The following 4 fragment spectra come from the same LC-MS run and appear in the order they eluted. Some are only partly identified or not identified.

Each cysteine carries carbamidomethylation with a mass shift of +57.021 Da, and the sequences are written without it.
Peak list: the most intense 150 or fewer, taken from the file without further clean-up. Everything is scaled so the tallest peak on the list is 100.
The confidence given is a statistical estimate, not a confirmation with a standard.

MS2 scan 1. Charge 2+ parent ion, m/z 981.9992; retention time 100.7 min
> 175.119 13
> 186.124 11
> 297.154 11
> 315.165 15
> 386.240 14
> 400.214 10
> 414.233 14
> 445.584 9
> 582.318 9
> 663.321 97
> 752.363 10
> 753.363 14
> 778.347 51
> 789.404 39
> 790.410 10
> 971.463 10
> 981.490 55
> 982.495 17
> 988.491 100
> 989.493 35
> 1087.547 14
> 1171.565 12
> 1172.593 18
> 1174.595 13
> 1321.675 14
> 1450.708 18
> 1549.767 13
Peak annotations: [(175.119, "y1"), (663.321, "y6"), (778.347, "y7"), (988.491, "y9"), (1087.547, "y10"), (1174.595, "y11"), (1321.675, "y12"), (1450.708, "y13"), (1549.767, "y14"), (315.165, "b3"), (414.233, "b4"), (789.404, "b7"), (971.463, "y9-NH3"), (297.154, "b3-H2O"), (386.240, "a4"), (790.410, "b7 M+1"), (989.493, "y9 M+1")]
Leading candidate: LSNVVEFSVPLN[+0.9840]GCGTIR
Confidence: 99%
Other possibilities: nothing close
Modifications: deamidation on N12
Theoretical neutral mass: 1961.9881 Da
Residues whose order the peaks leave open: L1-N3, P10-L11, G13-I17

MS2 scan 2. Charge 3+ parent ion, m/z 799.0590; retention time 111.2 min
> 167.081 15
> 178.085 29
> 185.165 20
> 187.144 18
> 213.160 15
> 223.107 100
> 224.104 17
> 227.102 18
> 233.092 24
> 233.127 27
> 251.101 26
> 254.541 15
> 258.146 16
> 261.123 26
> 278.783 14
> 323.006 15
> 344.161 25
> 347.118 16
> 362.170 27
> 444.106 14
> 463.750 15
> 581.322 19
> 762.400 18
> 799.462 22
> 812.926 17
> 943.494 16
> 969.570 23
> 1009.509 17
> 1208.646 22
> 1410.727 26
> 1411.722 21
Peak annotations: [(581.322, "y5"), (1208.646, "y11"), (1410.727, "y13"), (762.400, "y14(2+)"), (812.926, "y15(2+)"), (251.101, "b2"), (233.092, "b2-H2O"), (223.107, "a2"), (347.118, "int SSGD"), (362.170, "int PYT"), (1411.722, "y13 M+1")]
Leading candidate: YSSGDPYTLAMVDAKDVYSLAK isolated at M+1
Confidence: 90%
Other possibilities: nothing close
Modifications: none
Theoretical neutral mass: 2393.1461 Da
Residues whose order the peaks leave open: Y1-S2, S3-Y7, A10-M11, V12-V17, Y18-K22

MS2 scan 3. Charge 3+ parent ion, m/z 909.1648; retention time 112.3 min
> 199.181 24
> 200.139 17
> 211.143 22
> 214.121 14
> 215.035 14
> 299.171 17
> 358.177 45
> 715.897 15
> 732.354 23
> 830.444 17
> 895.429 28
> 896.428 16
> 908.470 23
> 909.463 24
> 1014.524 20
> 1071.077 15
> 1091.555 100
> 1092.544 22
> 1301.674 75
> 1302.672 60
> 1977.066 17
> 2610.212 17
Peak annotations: [(732.354, "y7"), (895.429, "y8"), (1091.555, "y10"), (1301.674, "y12"), (1014.524, "y19(2+)"), (1071.077, "y20(2+)"), (358.177, "y7-NH3(2+)"), (199.181, "a2"), (211.143, "int IP"), (214.121, "int NV"), (299.171, "int IAN"), (896.428, "y8 M+1"), (1302.672, "y12 M+1")]
Leading candidate: LIPLM[+15.9949]IANALNDKPLPVYGTGENVR isolated at M+1
Confidence: 80%
Other possibilities: LIP[+15.9949]LMIANALNDKPLPVYGTGENVR isolated at M+1 (10%)
Positional isomers that this scan does not fully resolve.

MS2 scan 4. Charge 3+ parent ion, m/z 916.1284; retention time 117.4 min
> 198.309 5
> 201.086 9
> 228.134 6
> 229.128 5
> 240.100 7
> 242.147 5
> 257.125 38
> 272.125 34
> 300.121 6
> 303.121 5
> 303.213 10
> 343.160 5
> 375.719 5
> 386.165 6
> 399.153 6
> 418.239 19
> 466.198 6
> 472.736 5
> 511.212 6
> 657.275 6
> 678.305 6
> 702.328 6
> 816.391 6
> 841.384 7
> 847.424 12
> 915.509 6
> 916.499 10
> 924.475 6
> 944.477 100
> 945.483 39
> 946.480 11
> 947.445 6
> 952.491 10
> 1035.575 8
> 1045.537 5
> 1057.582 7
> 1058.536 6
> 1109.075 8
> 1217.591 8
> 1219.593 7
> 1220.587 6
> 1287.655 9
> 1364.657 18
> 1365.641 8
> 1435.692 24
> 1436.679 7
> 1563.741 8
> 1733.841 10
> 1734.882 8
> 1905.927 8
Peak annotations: [(303.213, "y2"), (418.239, "y3"), (847.424, "y8"), (944.477, "y9"), (472.736, "y9(2+)"), (1057.582, "y10"), (1217.591, "y11"), (1364.657, "y12"), (1435.692, "y13"), (1563.741, "y14"), (1733.841, "y16"), (952.491, "y18(2+)"), (1109.075, "y21(2+)"), (257.125, "b3"), (386.165, "b4"), (657.275, "b7"), (240.100, "b3-NH3"), (511.212, "b6-NH3"), (229.128, "a3"), (201.086, "int AE"), (228.134, "int GIG"), (242.147, "int LQ"), (272.125, "int AAE"), (343.160, "int AAEA"), (945.483, "y9 M+1"), (946.480, "y9 M+2")]
Leading candidate: NAAEAAEAIGIGLQAFCIPGSVADDRK isolated at M+2
Confidence: 99%
Other possibilities: nothing close
Modifications: only the fixed ones
Theoretical neutral mass: 2743.3599 Da
Residues whose order the peaks leave open: N1-A3, A8-I9, G10-I11, G12-L13, G20-D24, R26-K27

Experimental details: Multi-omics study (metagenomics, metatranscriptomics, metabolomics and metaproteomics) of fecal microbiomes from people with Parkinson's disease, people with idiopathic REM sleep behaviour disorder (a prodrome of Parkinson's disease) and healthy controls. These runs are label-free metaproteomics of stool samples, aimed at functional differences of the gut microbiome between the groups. Conditions of this sample: organism: human gut metagenome; material: feces. Digested with trypsin. Data were collected on Q Exactive HF.